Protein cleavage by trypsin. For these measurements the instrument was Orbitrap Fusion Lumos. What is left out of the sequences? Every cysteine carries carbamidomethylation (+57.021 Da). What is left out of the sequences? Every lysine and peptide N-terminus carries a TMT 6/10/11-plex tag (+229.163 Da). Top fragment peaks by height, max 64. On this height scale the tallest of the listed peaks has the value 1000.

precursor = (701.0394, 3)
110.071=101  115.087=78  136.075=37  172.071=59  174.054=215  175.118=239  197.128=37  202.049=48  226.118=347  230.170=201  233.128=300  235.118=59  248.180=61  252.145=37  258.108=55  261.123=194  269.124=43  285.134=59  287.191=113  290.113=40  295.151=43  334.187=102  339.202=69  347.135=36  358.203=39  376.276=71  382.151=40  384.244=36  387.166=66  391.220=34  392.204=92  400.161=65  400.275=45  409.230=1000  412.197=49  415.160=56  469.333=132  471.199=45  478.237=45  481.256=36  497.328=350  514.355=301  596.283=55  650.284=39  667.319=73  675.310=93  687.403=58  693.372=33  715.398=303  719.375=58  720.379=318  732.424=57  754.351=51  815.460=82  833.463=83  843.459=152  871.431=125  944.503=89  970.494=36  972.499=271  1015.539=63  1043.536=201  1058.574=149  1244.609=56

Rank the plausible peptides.
GPIW(+31.99)QEAPQLPVDPHR - highly likely, 90%

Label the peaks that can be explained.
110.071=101 [Imm-H]  115.087=78 [?]  136.075=37 [?]  172.071=59 [?]  174.054=215 [?]  175.118=239 [y1]  197.128=37 [internal PV]  202.049=48 [?]  226.118=347 [internal PQ]  230.170=201 [cleaved tag]  233.128=300 [?]  235.118=59 [internal PH]  248.180=61 [?]  252.145=37 [?]  258.108=55 [internal QE]  261.123=194 [?]  269.124=43 [?]  285.134=59 [?]  287.191=113 [b1]  290.113=40 [?]  295.151=43 [y2-NH3]  334.187=102 [?]  339.202=69 [internal PQL]  347.135=36 [internal W(+31.99)Q]  358.203=39 [?]  376.276=71 [?]  382.151=40 [?]  384.244=36 [b2]  387.166=66 [?]  391.220=34 [y3-H2O]  392.204=92 [y3-NH3]  400.161=65 [?]  400.275=45 [?]  409.230=1000 [y3]  412.197=49 [?]  415.160=56 [?]  469.333=132 [a3]  471.199=45 [?]  478.237=45 [?]  481.256=36 [?]  497.328=350 [b3]  514.355=301 [?]  596.283=55 [?]  650.284=39 [?]  667.319=73 [?]  675.310=93 [?]  687.403=58 [a4]  693.372=33 [?]  715.398=303 [b4]  719.375=58 [?]  720.379=318 [y6]  732.424=57 [?]  754.351=51 [?]  815.460=82 [y7-H2O]  833.463=83 [y7]  843.459=152 [b5]  871.431=125 [?]  944.503=89 [y8-NH3]  970.494=36 [?]  972.499=271 [b6]  1015.539=63 [a7]  1043.536=201 [b7]  1058.574=149 [y9]  1244.609=56 [?]

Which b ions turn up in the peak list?
b1, b2, b3, b4, b5, b6 and b7.

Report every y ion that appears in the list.
y1, y3, y6, y7 and y9.

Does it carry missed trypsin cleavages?
It has none.

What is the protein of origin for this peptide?
ATP-dependent RNA helicase DHX30 (Dhx30, Q99PU8), residues 448 to 463 (other genes whose proteins hold it: 1).